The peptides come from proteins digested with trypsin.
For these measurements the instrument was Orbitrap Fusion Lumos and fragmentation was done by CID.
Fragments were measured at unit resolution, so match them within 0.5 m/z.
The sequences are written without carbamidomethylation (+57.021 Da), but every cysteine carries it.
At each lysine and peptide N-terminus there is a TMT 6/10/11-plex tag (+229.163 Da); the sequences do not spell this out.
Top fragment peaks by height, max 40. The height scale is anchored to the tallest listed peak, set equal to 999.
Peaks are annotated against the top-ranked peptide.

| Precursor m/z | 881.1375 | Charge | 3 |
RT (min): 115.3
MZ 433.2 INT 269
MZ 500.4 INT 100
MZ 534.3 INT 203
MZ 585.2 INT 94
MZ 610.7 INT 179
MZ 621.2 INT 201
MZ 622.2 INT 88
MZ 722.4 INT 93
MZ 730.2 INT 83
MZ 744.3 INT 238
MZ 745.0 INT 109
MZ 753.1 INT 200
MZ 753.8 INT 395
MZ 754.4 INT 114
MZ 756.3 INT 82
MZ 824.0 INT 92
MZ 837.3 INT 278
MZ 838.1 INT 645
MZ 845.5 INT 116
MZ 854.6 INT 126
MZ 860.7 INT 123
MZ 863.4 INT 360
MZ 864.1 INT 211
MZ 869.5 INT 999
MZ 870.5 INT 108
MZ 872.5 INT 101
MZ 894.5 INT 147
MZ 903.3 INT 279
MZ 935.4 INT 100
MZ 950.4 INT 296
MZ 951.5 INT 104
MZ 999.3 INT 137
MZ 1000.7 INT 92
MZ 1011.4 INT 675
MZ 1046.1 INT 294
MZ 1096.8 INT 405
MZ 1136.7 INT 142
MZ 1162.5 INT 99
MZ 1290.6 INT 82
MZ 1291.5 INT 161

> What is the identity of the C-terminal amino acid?
It is lysine (K).

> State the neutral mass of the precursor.
First m/z − 1.00728, then × 3: 2640.391 Da.

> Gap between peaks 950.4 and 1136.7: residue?
Gap: 186.3 | Match: tryptophan (W) | Residue mass: 186.1

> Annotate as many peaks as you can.
433.2: y2 +GK | 534.3: y3 +T | 621.2: y4 +S | 722.4: y5 +T | 837.3: y6 +D | 950.4: y7 +I | 1136.7: y8 +W | 1162.5: b8 | 1290.6: b10 +GA | 753.8: b12^2+ +NT | 903.3: b14^2+ +WI | 1011.4: b16^2+ +DT | 622.2: y4 isotope | 951.5: y7 isotope

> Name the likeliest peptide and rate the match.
{"DVPITMIYGANTWIDTSTGK": "99%"}

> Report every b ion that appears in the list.
b8, b10, b12, b14 and b16.